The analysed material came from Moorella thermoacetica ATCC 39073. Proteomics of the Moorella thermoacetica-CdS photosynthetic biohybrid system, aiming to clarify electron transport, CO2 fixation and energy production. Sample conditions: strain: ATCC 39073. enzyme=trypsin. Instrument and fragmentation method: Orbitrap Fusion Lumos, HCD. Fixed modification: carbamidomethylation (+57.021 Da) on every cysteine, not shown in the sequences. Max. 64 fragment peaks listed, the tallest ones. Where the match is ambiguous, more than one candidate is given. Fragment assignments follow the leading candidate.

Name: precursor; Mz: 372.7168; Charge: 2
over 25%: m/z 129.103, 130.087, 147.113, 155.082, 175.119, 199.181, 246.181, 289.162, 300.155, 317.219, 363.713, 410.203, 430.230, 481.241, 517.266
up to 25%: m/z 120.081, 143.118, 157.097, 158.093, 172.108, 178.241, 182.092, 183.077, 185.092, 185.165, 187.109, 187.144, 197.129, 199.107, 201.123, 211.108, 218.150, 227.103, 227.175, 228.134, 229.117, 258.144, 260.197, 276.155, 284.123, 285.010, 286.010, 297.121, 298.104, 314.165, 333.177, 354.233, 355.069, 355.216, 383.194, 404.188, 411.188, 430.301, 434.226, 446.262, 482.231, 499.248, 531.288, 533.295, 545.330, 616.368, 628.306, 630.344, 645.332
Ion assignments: 147.113 [y1 +K] | 246.181 [y2 +V] | 317.219 [y3 +A] | 430.301 [y4 +L] | 545.330 [y5 +D] | 616.368 [y6 +A] | 499.248 [b5] | 129.103 [y1-18] | 130.087 [y1-17] | 182.092 [b2-18] | 183.077 [b2-17] | 297.121 [b3-18] | 298.104 [b3-17] | 410.203 [b4-18] | 411.188 [b4-17] | 481.241 [b5-18] | 482.231 [b5-17] | 172.108 [a2] | 363.713 [parent-18^2] | 300.155 [internal ADL]
Sequences that fit:
1. QADLAVK: very high
PTMs: none; Calculated monoisotopic mass: 743.4178 Da; Bonds covered: 6 of 6